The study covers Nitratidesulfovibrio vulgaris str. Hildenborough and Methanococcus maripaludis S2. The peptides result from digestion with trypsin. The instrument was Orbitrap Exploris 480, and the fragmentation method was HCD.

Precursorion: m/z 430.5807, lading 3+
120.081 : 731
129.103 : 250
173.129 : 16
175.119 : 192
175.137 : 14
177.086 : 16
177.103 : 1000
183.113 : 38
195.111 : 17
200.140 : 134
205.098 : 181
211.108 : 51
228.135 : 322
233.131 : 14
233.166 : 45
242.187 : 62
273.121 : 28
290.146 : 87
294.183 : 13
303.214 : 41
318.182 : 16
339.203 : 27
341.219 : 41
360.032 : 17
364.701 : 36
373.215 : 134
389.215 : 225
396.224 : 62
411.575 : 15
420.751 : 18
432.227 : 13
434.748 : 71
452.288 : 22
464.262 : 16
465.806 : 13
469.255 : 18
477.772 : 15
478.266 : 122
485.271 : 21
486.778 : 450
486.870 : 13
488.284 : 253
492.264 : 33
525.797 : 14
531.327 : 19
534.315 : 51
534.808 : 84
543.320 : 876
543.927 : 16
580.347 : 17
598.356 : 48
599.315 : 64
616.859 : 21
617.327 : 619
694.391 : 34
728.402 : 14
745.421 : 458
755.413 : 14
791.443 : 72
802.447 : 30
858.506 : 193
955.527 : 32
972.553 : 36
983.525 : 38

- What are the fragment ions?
  y1	175.119
y2	290.146
y3	389.215
y3(2+)	195.111
y4	488.284
y5	617.327
y6	745.421
y6(2+)	373.215
y7	858.506
y8	972.553
y8(2+)	486.778
y9(2+)	543.320
y10(2+)	616.859
y10(3+)	411.575
b2	205.098
b3	318.182
b4	432.227
b7	802.447
y2-NH3	273.121
y5-H2O	599.315
y6-NH3	728.402
y6-NH3(2+)	364.701
y7-H2O(2+)	420.751
y8-NH3	955.527
y8-H2O(2+)	477.772
y8-NH3(2+)	478.266
y9-H2O(2+)	534.315
y9-NH3(2+)	534.808
a2	177.103
internal LN-CO	200.140
internal LN	228.135
internal LK	242.187
internal LNL	341.219
internal NLKE	485.271
F immonium	120.081

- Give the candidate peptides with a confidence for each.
  GFLNLKEVVDR
Assignment confidence: confident